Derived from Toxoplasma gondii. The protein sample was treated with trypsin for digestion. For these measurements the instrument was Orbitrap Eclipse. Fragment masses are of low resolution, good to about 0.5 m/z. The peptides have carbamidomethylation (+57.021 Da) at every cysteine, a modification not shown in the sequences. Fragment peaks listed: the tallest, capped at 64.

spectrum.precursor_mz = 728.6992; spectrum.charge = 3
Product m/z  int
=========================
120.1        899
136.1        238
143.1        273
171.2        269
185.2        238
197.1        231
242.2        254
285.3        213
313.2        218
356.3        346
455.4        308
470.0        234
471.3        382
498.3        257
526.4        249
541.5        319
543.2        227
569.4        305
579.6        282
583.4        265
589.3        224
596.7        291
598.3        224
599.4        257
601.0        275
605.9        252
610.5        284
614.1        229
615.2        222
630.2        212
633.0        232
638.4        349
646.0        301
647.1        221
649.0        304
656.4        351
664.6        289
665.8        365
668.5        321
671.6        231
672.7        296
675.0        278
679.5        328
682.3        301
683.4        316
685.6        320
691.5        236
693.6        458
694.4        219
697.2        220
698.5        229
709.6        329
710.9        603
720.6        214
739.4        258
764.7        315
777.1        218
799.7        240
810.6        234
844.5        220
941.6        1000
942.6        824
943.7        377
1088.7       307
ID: AVAAAAAAAAAAGSAFPSFSSFGGR
Certainty: 99%
PTMs: none; Elemental formula: C97H146N28O30; Intensity explained: 30%; Bonds covered: 12 of 24; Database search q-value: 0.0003; Protein: RNA pseudouridine synthase superfamily protein (TGME49_306660, S8EVM2)
Fragment assignments: 941.6 is y9; 120.1 is imm. F; 471.3 is y9(2+); 668.5 is b9; 455.4 is b6; 1088.7 is y10; 610.5 is y6; 143.1 is a2; 171.2 is b2; 739.4 is b10 or y7-18; 242.2 is b3; 526.4 is b7; 470.0 is b13(2+); 810.6 is b11; 844.5 is y8; 313.2 is b4; 285.3 is a4